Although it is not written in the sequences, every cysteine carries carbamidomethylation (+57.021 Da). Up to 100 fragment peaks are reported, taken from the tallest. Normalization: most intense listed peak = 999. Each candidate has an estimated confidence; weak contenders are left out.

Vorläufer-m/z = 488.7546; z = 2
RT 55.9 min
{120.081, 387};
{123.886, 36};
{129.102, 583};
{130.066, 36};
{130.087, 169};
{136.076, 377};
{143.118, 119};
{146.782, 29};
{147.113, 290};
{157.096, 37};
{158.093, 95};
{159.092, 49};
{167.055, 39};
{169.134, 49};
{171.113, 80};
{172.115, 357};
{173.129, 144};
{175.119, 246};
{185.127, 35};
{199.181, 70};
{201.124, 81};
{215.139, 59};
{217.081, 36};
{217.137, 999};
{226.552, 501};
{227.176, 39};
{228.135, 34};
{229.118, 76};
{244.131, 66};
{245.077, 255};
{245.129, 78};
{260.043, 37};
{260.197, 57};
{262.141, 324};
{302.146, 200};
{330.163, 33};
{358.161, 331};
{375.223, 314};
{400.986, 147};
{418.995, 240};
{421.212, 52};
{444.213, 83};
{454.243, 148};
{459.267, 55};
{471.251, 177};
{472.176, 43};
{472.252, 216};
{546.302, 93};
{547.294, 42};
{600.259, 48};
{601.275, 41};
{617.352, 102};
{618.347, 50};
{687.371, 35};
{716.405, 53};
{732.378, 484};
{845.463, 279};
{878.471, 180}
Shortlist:
* MLDEIIDK (confident)
Modified residues: none
Formula: C42H73N9O15S
Calculated mass: 975.4947 Da
Mass error: -0.0 ppm
Matched intensity: 43%
Protein: M18 family aminopeptidase (CBS1_02125, A0ABX5QQN0)
Taxon: Fervidobacterium changbaicum
Observed mass: 975.495 Da
Peak assignments: 129.102 y1-H2O | 130.087 y1-NH3 | 147.113 y1 | 217.137 a2 | 244.131 y2-H2O | 245.129 b2 | 262.141 y2 | 358.161 int(LDE) | 375.223 y3 | 617.352 y5 | 732.378 y6 | 845.463 y7

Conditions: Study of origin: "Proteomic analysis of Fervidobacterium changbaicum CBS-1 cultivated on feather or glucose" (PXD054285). The sample material stems from Fervidobacterium changbaicum. Sample conditions: strain: CBS-1; genome: CP026721. Cleaved with trypsin. Spectra were acquired on Orbitrap Exploris 480.